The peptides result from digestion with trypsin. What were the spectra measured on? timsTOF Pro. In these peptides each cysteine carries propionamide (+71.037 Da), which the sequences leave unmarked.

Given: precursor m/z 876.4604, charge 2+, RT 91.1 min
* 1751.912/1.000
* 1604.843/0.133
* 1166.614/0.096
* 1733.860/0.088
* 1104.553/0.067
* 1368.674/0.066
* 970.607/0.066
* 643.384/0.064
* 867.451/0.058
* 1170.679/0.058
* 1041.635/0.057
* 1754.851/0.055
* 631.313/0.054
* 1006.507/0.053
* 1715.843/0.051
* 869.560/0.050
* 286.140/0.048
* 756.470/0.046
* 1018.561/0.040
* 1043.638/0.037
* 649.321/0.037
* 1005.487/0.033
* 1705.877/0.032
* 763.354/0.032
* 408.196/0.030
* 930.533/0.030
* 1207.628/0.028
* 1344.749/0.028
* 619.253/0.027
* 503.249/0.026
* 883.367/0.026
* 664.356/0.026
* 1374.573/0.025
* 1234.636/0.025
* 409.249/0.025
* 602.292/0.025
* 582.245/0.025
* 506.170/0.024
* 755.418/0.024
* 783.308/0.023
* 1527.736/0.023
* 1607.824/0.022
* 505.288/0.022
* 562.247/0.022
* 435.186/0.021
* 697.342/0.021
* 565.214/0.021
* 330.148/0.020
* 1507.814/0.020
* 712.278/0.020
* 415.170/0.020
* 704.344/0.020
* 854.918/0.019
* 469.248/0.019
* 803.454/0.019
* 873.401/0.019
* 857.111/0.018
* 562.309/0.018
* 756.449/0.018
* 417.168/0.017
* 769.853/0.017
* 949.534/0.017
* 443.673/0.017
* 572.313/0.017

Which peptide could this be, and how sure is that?
FPYCEATLLQQLVR
Est. probability: 99%

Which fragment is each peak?
| m/z | ion |
|---|---|
| 643.384 | y5 |
| 756.470 | y6 +L |
| 869.560 | y7 +L |
| 970.607 | y8 +T |
| 1041.635 | y9 +A |
| 1170.679 | y10 +E |
| 1344.749 | y11 +C |
| 1507.814 | y12 +Y |
| 1604.843 | y13 +P |
| 408.196 | b3 +FPY |
| 582.245 | b4 +C |
| 883.367 | b7 +EAT |
| 664.356 | y11-NH3²⁺ |
| 867.451 | precursor-H2O²⁺ |
| 1751.912 | precursor |

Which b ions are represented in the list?
b3, b4 and b7.

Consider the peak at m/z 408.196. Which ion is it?
What appears at m/z 408.196 is b3, namely the first 3 residues (FPY), charge 1+.